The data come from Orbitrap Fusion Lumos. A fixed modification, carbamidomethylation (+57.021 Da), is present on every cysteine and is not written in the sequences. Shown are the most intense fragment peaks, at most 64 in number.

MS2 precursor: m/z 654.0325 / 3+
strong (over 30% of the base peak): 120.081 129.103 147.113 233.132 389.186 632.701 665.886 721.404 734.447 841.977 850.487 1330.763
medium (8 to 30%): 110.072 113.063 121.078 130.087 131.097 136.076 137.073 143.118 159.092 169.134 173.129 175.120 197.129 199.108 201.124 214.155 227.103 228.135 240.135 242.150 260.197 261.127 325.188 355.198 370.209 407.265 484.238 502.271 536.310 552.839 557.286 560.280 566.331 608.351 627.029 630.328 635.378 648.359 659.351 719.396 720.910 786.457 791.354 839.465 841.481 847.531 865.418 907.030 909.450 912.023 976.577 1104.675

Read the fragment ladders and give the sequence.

Converting the precursor at m/z 654.0325 (3+) to neutral mass gives 1959.076 Da.

y series, C-terminal end first, starting from the mass of water plus a proton (19.018):
y1 147.113: +128.095 = K
y2 260.197: +113.084 = L/I
y3 407.265: +147.068 = F
y4 536.310: +129.045 = E
y5 635.378: +99.068 = V
y6 734.447: +99.069 = V
y7 847.531: +113.084 = L/I
y8 976.577: +129.046 = E
y9 1104.675: +128.098 = K
y11 1330.763: +226.088 = maybe E + P; order not shown
Difference between MH+ and the last y ion: 629.32 = a stretch that the mass alone does not identify

From a start of one proton (1.007), the b ions read from the N-terminal end:
b2 261.127: +260.120 = maybe L/I + M(+15.99), or P + Y; order not shown
b3 389.186: +128.059 = Q
b4 502.271: +113.085 = L/I
b5 630.328: +128.057 = Q

These singly charged ions give only part of the sequence: [gap 260.120]QLQ[gap 226.088]KELVVEFLK. Any L could be I.

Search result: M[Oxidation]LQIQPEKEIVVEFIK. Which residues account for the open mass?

M[Oxidation]L weighs 260.119, for the gap of 260.120.
PE weighs 226.095, for the gap of 226.088.
Its calculated mass is 1959.075 Da, and the precursor gives 1959.076.

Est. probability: 0.99
Fragment matches: 120.081 [immonium F] | 129.103 [y1-H2O] | 130.087 [y1-NH3] | 147.113 [y1] | 197.129 [b2-CH4SO] | 199.108 [int PE-CO] | 214.155 [int LQ-CO] | 227.103 [int PE] | 233.132 [a2] | 242.150 [int LQ] | 260.197 [y2] | 261.127 [b2] | 325.188 [b3-CH4SO] | 355.198 [int PEK] | 370.209 [int QIQ] | 389.186 [b3] | 407.265 [y3] | 484.238 [int PEKE] | 502.271 [b4] | 536.310 [y4] | 552.839 [y9²⁺] | 557.286 [b9²⁺] | 566.331 [b5-CH4SO] | 608.351 [y10-H2O²⁺] | 630.328 [b5] | 632.701 [precursor-CH4SO³⁺] | 635.378 [y5] | 648.359 [precursor-NH3³⁺] | 665.886 [y11²⁺] | 720.910 [y12-H2O²⁺] | 721.404 [y12-NH3²⁺] | 734.447 [y6] | 786.457 [y13²⁺] | 841.481 [y14-H2O²⁺] | 847.531 [y7] | 850.487 [y14²⁺] | 907.030 [y15²⁺] | 976.577 [y8] | 1104.675 [y9] | 1330.763 [y11]